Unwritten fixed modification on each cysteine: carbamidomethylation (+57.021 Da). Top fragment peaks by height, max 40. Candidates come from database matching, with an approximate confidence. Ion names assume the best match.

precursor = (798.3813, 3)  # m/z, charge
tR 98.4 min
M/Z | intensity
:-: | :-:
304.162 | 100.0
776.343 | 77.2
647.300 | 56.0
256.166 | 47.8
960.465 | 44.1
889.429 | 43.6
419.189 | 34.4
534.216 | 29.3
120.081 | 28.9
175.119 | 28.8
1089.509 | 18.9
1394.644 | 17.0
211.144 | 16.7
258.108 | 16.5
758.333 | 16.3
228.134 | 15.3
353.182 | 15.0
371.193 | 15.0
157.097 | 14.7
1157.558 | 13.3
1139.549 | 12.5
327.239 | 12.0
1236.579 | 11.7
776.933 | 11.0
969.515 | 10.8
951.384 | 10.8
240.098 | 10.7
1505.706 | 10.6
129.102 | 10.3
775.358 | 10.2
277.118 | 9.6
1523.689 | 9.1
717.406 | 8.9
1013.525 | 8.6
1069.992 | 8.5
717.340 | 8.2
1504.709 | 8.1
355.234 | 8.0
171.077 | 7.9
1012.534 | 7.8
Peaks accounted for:
120.08,imm. F
129.10,a2
157.10,b2
175.12,y1
228.13,int. VQ
256.17,b3
277.12,int. FE
304.16,y2
327.24,a4
355.23,b4
419.19,y3
534.22,y4
647.30,y5
717.34,b13++
758.33,y6-H2O
776.34,y6
889.43,y7
960.47,y8
1089.51,y9
1139.55,b11-H2O
1157.56,b11
1236.58,y10
1394.64,y12
1504.71,b14
1505.71,b14 iso1
1523.69,y13
Interpretation: VGVVQYSHEGTFEAIQ[Deamidated]LDDER - 98%
PTMs: deamidation on Q16
Formula: C104H157N27O38
Calculated mass: 2392.1183 Da
Precursor error: +1.6 ppm
Explained intensity: 81%
Bond coverage: 15 of 20
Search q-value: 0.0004
Organism: Homo sapiens
Stretches of unproven order: V1-G2, Q5-H8, G10-T11

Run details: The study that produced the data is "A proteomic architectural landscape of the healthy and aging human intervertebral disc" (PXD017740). This one is from Homo sapiens. Experimental condition: material: intervertebral disc; extract: 4M guanidine hydrochloride extract, tryptic peptides; fraction: high pH reversed-phase fraction 2. Enzyme used for proteolysis: trypsin. Acquisition details: instrument Orbitrap Fusion Lumos, fragmentation HCD.